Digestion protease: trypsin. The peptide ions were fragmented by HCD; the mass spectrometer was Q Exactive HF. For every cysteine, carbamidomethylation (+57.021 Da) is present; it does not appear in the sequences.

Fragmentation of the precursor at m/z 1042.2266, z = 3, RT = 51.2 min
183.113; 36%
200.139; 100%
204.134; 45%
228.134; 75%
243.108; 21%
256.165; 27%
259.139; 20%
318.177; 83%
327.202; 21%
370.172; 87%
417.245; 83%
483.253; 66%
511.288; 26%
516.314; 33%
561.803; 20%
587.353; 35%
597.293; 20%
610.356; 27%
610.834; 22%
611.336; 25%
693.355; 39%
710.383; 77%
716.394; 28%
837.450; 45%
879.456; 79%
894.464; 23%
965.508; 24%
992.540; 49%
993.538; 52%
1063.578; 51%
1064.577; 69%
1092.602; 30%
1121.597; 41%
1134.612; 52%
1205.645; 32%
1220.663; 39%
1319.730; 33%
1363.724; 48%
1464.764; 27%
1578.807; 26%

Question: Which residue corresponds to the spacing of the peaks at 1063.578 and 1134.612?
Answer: The residue matching the gap of 71.034 is alanine (A), residue mass 71.037.

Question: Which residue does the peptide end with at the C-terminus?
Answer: Lysine [K].

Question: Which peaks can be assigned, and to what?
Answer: [(204.134, "y2"), (318.177, "y3"), (417.245, "y4"), (516.314, "y5"), (587.353, "y6"), (716.394, "y7"), (879.456, "y8"), (992.540, "y9"), (1063.578, "y10"), (1134.612, "y11"), (1205.645, "y12"), (1363.724, "y14"), (1464.764, "y15"), (1578.807, "y16"), (228.134, "b2"), (597.293, "b6"), (710.383, "b7"), (894.464, "b9"), (965.508, "b10"), (1064.577, "b11"), (1121.597, "b12"), (1220.663, "b13"), (1319.730, "b14"), (993.538, "y20-H2O^2+"), (693.355, "b7-NH3"), (200.139, "a2"), (243.108, "internal QN"), (256.165, "internal VGV"), (327.202, "internal VVQ"), (370.172, "internal PSGQ"), (483.253, "internal PSGQL"), (511.288, "internal PSAVGV")]

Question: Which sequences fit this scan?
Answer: QVPSGQLPSAVGVVVQNTGTAAAIYEAVVNGK
Posterior probability: 98%

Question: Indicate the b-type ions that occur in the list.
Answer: b2, b6, b7, b9, b10, b11, b12, b13 and b14.

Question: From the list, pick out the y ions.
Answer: y2, y3, y4, y5, y6, y7, y8, y9, y10, y11, y12, y14, y15 and y16.